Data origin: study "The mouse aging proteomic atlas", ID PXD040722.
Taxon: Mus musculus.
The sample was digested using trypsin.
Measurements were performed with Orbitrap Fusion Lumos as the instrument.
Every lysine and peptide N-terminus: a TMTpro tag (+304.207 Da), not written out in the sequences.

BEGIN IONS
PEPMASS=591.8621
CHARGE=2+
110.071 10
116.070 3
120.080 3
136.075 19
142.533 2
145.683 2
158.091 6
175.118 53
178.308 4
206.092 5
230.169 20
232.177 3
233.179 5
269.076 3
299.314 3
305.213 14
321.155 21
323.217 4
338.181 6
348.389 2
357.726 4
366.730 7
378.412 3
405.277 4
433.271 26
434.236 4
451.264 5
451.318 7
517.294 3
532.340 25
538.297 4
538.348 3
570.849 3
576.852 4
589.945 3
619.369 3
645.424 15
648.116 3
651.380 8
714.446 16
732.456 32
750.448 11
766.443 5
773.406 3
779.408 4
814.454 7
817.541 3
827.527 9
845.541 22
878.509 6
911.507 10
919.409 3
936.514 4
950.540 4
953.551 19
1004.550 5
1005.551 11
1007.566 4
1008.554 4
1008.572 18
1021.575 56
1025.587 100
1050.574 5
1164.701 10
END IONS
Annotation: 175.118 = y(1); 338.181 = y(2); 451.264 = y(3); 538.297 = y(4); 651.380 = y(5); 750.448 = y(6); 433.271 = b(1); 532.340 = b(2); 645.424 = b(3); 732.456 = b(4); 845.541 = b(5); 158.091 = y(1)-NH3; 321.155 = y(2)-NH3; 434.236 = y(3)-NH3; 714.446 = b(4)-H2O; 827.527 = b(5)-H2O; 405.277 = a(1); 817.541 = a(5); 136.075 = imm Y; 305.213 = intact tag
Suggested sequence: QVLSLYR
Match confidence: confident
Not ruled out: none
Modifications: only the fixed ones
Monoisotopic mass: 1181.7093 Da
Error: +0.3 ppm
Explained intensity: 44%
Cleavages seen: 6 of 6
Protein's organism: Mus musculus
Neutral mass: 1181.710 Da
Stretches of unproven order: none